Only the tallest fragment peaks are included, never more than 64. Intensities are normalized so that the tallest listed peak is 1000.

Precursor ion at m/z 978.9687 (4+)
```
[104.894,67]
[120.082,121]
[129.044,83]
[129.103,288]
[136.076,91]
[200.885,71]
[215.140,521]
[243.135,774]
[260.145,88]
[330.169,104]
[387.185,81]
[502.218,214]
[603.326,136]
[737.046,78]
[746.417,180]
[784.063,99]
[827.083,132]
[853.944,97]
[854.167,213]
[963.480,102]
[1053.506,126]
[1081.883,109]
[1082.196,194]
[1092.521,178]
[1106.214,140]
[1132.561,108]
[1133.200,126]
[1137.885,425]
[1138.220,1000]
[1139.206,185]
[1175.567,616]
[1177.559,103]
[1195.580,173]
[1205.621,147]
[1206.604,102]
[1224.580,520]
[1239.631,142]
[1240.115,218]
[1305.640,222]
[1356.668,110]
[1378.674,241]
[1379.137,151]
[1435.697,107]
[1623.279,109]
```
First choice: LESGDPASESALFMKPGTSWGFQFHLEQMTPSFPR
Estimated confidence: good, 90%
Other possibilities: none
Mods: none
Explained intensity: 54%
Bonds covered: 11 of 34
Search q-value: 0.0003
Precursor neutral mass: 3911.846 Da
Fragment matches:
ion	m/z
y30+++ 13C	1138.220
b2	243.135
y20++	1175.567
a2	215.140
y30+++	1137.885
y23++	1378.674
b5	502.218
y9	1092.521
y10	1205.621
y21++	1239.631
y5	603.326
Imm-F	120.082
b3	330.169
y8	963.480
internal MK	260.145
b4	387.185

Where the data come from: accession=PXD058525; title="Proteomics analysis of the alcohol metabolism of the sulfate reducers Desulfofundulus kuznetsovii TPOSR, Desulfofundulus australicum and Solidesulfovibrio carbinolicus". Sample details: material: cells; genotype: wild type; treatment: electron donor: methanol; dose: 20 mM; medium: sulfate basal medium with cobalt and vitamin B12; time: mid-exponential phase. Cleavage enzyme: trypsin. Precursors were fragmented using HCD; instrument: Orbitrap Exploris 480.